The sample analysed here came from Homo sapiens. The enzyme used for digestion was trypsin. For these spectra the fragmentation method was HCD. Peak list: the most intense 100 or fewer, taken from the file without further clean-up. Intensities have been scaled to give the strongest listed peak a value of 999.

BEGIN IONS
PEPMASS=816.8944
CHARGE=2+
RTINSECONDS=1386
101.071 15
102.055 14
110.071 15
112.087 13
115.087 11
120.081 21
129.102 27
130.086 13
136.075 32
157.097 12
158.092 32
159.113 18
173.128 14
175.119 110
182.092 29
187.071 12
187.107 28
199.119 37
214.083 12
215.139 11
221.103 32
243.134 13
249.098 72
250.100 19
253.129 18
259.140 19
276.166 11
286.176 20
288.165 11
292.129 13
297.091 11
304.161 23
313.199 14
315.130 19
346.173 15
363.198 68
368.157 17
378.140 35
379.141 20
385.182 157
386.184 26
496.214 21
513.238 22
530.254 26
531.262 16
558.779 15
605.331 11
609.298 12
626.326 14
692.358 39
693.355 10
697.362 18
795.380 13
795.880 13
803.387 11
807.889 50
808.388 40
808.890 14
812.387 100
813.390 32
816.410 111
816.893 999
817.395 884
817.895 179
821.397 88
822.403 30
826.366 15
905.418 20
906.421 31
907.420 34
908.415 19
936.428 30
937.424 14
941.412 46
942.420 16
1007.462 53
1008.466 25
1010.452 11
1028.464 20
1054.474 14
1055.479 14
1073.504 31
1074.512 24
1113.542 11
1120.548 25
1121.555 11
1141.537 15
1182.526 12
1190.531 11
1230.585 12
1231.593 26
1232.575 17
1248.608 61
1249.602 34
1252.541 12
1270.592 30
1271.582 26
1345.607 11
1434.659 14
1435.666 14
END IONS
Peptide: (+42.01)-RADQLADESLESTR, 0.99
PTMs: acetylation on the N-terminus
Chemical formula: C65H109N21O28
Error: -0.5 ppm
Intensity explained: 77%
Cleavages seen: 12 of 13
Source protein: Synaptosomal-associated protein 25 (SNAP25, P60880)
Protein positions: 17-30
Species: Homo sapiens
Residues the ladder does not order: A2-D3
Fragment matches:
y1 +R	175.12
y2 +T	276.17
y3 +S	363.20
y5 +LE	605.33
y6 +S	692.36
y7 +E	821.40
y8 +D	936.43
y9 +A	1007.46
y10 +L	1120.55
y11 +Q	1248.61
y13 +AD	1434.66
b1 +(+42.01)-R	199.12
b3 +AD	385.18
b4 +Q	513.24
b5 +L	626.33
b6 +A	697.36
b7 +D	812.39
b9 +ES	1028.46
b10 +L	1141.54
b11 +E	1270.59
y1-17	158.09
y2-17	259.14
y3-17	346.17
y7-18	803.39
y11-18	1230.59
y11-17	1231.59
y12-18	1345.61
b2-17	253.13
b3-17	368.16
b4-17	496.21
b5-17	609.30
b9-18	1010.45
precursor-18^2	807.89
precursor^2	816.89
int AD	187.07
int LE-28	215.14
int LE	243.13
int ADQ	315.13
immonium Q	101.07
immonium E	102.06
immonium R-17	112.09
b3 M+1	386.18
y6 M+1	693.36
precursor-18^2 M+1	808.39
precursor-18^2 M+2	808.89
b7 M+1	813.39
precursor^2 M+1	817.40
precursor^2 M+2	817.90
y7 M+1	822.40
y8 M+1	937.42
y9 M+1	1008.47
y10 M+1	1121.56
y11 M+1	1249.60
y13 M+1	1435.67